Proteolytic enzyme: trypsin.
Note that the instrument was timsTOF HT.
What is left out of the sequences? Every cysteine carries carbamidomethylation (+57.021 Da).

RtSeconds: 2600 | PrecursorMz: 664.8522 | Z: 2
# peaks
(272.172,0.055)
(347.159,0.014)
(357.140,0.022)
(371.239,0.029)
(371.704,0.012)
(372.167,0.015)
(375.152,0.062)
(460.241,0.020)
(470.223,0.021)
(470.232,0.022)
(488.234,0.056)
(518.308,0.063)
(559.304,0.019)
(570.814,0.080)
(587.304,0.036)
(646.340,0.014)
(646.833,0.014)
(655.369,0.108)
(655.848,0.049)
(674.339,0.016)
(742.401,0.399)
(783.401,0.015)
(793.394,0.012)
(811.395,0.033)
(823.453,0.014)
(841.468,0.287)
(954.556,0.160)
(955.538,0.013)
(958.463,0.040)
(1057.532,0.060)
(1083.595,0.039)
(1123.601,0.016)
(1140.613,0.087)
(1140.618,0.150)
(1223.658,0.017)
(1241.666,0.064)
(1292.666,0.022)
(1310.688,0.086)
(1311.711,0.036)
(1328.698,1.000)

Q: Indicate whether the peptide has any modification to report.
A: Negative.

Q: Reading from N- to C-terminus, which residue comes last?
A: Arginine, symbol R.

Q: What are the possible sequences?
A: {"STGELVSHFVPR": "confident"}

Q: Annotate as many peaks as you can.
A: 272.172: y2 | 371.239: y3 | 518.308: y4 | 655.369: y5 | 742.401: y6 | 371.704: y6++ | 841.468: y7 | 954.556: y8 | 1083.595: y9 | 1140.618: y10 | 570.814: y10++ | 1241.666: y11 | 375.152: b4 | 488.234: b5 | 587.304: b6 | 674.339: b7 | 811.395: b8 | 958.463: b9 | 1057.532: b10 | 823.453: y7-H2O | 1123.601: y10-NH3 | 1223.658: y11-H2O | 357.140: b4-H2O | 470.223: b5-H2O | 347.159: a4 | 460.241: a5 | 646.340: a7 | 783.401: a8 | 655.848: precursor-H2O++ | 1328.698: precursor | 372.167: internal-SHF

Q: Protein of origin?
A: Uncharacterized protein (D1632_05035, A0A3M7LFH3), residues 642 to 653.

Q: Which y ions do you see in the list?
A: y2, y3, y4, y5, y6, y7, y8, y9, y10 and y11.

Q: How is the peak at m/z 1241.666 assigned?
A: Peak m/z 1241.666 -> y11: the last 11 residues (TGELVSHFVPR), charge 1+.